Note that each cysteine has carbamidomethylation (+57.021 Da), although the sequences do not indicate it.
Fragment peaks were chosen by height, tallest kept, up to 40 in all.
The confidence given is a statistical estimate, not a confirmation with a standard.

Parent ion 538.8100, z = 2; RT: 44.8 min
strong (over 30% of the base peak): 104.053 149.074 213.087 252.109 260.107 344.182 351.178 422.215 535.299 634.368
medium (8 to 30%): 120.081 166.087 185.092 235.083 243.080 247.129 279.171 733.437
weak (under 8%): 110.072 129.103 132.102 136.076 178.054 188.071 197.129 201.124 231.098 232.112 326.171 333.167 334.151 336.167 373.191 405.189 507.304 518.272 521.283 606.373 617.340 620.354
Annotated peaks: 344.182 is y(3), 213.087 is internal PD, 422.215 is b(4), 351.178 is b(3), 252.109 is b(2), 634.368 is b(6), 535.299 is b(5), 185.092 is internal PD-28, 247.129 is y(2), 733.437 is b(7), 235.083 is b(2)-17, 110.072 is Imm-H, 405.189 is b(4)-17, 507.304 is a(5), 606.373 is a(6), 132.102 is y(1), 518.272 is b(5)-17, 326.171 is y(3)-18, 334.151 is b(3)-17, 333.167 is b(3)-18, 617.340 is b(6)-17, 197.129 is internal VP
Interpretation: NHVAIVVPDL
Estimated probability: 0.99
PTMs: none
Formula: C49H81N13O14
Calculated monoisotopic mass: 1075.6026 Da
Mass error: +2.6 ppm
Matched intensity: 63%
Cleavages seen: 8 of 9
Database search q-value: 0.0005
From protein: Methylmalonyl-CoA epimerase, mitochondrial (BOX15_Mlig004497g1, A0A267EKD3)
Location: 52-61
Protein's organism: Macrostomum lignano
Observed mass: 1075.605 Da
Residues whose order the peaks leave open: N1-H2

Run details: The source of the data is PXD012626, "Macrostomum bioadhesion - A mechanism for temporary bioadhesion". The analysed material came from Macrostomum lignano. Sample details: strain: DV1; material: tail tissue; extract: deglycosylated. The enzyme used for digestion was Lys-N. Measured on Q Exactive (HCD).